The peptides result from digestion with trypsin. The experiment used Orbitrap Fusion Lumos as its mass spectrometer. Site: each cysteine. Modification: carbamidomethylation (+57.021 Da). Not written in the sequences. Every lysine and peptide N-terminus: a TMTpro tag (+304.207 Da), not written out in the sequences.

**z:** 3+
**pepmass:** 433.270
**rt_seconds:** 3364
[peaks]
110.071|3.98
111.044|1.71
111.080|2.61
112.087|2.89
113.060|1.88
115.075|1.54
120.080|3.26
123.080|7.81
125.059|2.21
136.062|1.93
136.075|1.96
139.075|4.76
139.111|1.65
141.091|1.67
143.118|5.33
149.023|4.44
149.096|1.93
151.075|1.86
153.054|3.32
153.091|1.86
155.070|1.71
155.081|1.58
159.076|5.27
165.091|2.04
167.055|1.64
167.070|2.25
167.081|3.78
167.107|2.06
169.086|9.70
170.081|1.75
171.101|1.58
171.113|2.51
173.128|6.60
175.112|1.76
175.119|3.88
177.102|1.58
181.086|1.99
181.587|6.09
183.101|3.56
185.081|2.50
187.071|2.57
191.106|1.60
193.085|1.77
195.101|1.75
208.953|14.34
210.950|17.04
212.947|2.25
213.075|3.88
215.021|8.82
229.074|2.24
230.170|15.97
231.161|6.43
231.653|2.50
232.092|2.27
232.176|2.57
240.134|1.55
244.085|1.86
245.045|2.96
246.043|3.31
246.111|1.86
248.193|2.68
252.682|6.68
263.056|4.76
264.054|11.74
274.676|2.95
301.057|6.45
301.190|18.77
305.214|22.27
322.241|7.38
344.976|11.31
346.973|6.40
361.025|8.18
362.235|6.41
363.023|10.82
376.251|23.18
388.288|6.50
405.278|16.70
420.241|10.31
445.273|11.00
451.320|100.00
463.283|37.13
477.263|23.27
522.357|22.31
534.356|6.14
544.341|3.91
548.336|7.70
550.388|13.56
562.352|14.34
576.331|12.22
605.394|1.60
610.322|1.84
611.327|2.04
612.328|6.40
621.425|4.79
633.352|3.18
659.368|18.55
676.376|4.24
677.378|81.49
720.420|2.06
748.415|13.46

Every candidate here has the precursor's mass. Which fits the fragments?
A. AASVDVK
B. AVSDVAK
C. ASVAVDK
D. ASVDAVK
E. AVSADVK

The peptide is ASVDAVK (D).

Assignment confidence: 95%
Explained peaks:
451.320,y1
550.388,y2
621.425,y3
376.251,b1
463.283,b2
562.352,b3
677.378,b4
748.415,b5
445.273,b2-H2O
544.341,b3-H2O
659.368,b4-H2O
534.356,a3
720.420,a5
143.118,internal-AV-CO
159.076,internal-DA-CO
171.113,internal-AV
187.071,internal-DA
305.214,tag ion